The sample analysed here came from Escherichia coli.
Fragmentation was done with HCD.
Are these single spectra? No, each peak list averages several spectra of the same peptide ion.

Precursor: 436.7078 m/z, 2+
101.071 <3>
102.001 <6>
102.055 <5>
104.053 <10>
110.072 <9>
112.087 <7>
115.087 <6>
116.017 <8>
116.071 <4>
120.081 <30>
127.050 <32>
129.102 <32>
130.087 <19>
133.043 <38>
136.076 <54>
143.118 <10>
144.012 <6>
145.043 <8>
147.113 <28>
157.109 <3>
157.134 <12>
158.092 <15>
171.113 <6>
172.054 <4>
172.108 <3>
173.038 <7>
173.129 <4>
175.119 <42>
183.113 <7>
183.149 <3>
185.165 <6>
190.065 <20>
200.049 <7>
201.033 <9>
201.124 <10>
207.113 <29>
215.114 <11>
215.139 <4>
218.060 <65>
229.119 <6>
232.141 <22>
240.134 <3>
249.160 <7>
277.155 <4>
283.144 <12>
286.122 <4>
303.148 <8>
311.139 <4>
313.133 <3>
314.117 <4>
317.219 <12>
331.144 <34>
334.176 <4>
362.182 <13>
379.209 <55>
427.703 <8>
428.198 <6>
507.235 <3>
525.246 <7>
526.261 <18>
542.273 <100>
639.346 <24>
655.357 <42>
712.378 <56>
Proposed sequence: C[+57.0215]GLYFGR
Assignment confidence: 0.99
Lower-ranked matches: nothing close
PTMs: carbamidomethylation on C1
Formula: C39H57N11O10S
Calculated mass: 871.4011 Da
Intensity explained: 67%
Taxon: Escherichia coli
Order not fixed by the main ion series: none
Explained peaks:
y1: 175.12
y2: 232.14
y3: 379.21
y4: 542.27
y5: 655.36
y6: 712.38
b2: 218.06
b3: 331.14
y1-H2O: 157.11
y1-NH3: 158.09
y2-NH3: 215.11
y3-NH3: 362.18
y4-NH3: 525.25
b2-H2O: 200.05
b3-H2O: 313.13
a1: 133.04
a2: 190.07
a3: 303.15
parent-H2O++: 427.70
parent-NH3++: 428.20
internal GL-CO: 143.12
internal GL: 171.11
internal LY-CO: 249.16
internal LY: 277.16
internal YF-CO: 283.14
internal YF: 311.14
internal GLY: 334.18
immonium R-NH3: 112.09
immonium F: 120.08
immonium Y: 136.08